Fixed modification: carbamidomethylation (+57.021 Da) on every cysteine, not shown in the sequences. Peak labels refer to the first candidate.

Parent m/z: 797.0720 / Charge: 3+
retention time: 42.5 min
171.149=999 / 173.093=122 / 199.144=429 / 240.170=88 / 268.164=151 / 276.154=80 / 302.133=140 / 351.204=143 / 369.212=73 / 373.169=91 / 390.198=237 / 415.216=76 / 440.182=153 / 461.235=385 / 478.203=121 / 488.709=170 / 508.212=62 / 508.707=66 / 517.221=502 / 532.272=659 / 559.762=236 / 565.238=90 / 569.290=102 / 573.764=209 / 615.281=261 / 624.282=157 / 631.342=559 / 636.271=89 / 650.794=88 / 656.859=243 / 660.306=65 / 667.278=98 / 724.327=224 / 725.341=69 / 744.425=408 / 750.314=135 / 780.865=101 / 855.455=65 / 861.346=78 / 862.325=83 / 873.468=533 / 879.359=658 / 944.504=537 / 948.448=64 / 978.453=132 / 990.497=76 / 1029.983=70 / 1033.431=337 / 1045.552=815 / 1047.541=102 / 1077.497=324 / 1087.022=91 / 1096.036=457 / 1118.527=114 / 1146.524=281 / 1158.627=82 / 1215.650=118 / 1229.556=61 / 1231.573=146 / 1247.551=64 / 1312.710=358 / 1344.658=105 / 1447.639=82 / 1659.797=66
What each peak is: 276.154 y2 +EK; 390.198 y3 +N; 461.235 y4 +A; 532.272 y5 +A; 631.342 y6 +V; 744.425 y7 +L; 873.468 y8 +E; 944.504 y9 +A; 1045.552 y10 +T; 1158.627 y11 +I; 1215.650 y12 +G; 1312.710 y13 +P; 656.859 y13²⁺; 1096.036 y22²⁺; 199.144 b2 +VV; 948.448 b10; 1077.497 b11 +E; 1231.573 b13 +PG; 1344.658 b14 +I; 373.169 y3-NH3; 855.455 y8-H2O; 1087.022 y22-H2O²⁺; 171.149 a2; 173.093 internal TA; 268.164 internal PGI; 302.133 internal TAE; 369.212 internal PGIT; 415.216 internal ITAE; 478.203 internal PDAGH; 565.238 internal PDAGHS; 569.290 internal PGITAE
Proposed peptide: VVPDAGHSANEPGITAELVAANEK
Conf.: almost certain, 99%
Error: +0.9 ppm; Share of listed intensity explained: 63%; Bonds covered: 14 of 23; Measured neutral mass: 2388.194 Da

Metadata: Digestion: trypsin. Data acquired on Q Exactive HF.